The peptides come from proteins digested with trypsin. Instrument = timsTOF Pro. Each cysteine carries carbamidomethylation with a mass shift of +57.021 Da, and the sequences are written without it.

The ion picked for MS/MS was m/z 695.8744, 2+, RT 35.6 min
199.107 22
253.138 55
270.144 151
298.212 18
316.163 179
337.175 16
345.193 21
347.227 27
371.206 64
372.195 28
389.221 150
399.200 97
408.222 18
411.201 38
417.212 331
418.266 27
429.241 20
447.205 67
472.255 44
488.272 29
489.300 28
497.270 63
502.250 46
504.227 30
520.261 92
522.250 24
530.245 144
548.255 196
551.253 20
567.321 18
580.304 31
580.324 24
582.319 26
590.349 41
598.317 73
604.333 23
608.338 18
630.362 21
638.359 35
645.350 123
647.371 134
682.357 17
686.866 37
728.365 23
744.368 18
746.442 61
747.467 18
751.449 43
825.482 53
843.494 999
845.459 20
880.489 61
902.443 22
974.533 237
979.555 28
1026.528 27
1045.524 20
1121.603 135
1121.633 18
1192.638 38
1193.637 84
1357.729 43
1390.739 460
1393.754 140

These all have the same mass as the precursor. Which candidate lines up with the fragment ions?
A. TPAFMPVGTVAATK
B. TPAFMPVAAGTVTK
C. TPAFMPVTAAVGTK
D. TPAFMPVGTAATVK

Choose D, TPAFMPVGTAATVK. Per candidate, the matched b and y ions number 15 for A, 13 for B, 12 for C and 17 for D.

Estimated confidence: secure, 99%
Peaks accounted for: 843.494 is y9, 1390.739 is precursor, 417.212 is b4, 974.533 is y10, 548.255 is b5, 316.163 is int. PAF, 270.144 is b3, 530.245 is b5-H2O, 1121.603 is y11, 647.371 is y7, 645.350 is y13^2+, 399.200 is b4-H2O, 520.261 is a5, 447.205 is int. PAFM, 497.270 is int. PVGTAA, 746.442 is y8, 825.482 is y9-H2O, 590.349 is y6, 1192.638 is y12, 686.866 is precursor-H2O^2+, 489.300 is y5, 347.227 is y3, 418.266 is y4, 199.107 is b2, 902.443 is b9, 744.368 is b7